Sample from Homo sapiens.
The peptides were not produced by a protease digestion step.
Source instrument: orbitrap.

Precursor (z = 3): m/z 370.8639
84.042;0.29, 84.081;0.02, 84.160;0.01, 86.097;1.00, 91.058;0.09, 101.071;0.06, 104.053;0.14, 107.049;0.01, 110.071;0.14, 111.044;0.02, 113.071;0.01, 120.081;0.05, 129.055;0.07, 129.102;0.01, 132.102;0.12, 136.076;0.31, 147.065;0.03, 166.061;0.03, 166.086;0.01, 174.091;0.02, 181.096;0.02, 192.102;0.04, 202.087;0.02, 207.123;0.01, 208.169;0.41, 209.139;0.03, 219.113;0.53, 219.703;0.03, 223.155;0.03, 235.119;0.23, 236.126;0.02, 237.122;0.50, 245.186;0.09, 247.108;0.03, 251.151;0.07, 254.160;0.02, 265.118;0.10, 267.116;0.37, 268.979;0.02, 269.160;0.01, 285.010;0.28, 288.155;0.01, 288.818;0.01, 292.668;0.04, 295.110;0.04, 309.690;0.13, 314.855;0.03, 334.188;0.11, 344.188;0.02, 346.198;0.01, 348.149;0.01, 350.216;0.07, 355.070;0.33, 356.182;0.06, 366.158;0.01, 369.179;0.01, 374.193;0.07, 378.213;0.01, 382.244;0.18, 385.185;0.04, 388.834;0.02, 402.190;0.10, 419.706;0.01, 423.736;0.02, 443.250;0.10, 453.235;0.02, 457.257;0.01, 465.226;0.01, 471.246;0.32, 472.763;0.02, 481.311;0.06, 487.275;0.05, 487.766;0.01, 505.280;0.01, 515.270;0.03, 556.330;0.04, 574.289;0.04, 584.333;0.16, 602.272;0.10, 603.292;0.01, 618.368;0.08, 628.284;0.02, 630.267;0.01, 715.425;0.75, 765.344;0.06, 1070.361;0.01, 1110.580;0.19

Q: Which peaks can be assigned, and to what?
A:
y1+	132.10
y2+	245.19
y3+	382.24
y4+	481.31
y5+	618.37
y5++	309.69
y6+	715.43
y7++	423.74
b2+	265.12
b5+	630.27
b2-H2O+	247.11
a2+	237.12
a5+	602.27
prec+	1110.58
int. PH-CO	207.12
int. HI-CO	223.16
int. PH	235.12
int. HI	251.15
int. YM-CO	267.12
int. YM	295.11
int. PHV	334.19
int. VHI	350.22
int. MPH	366.16
int. HVH	374.19
int. MPHV	465.23
int. PHVH	471.25
int. HVHI	487.28
int. PHVHI	584.33
imm L/I	86.10
imm M	104.05
imm H	110.07
imm Y	136.08

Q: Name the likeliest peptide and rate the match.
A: TYMPHVHIL (firm, 99%)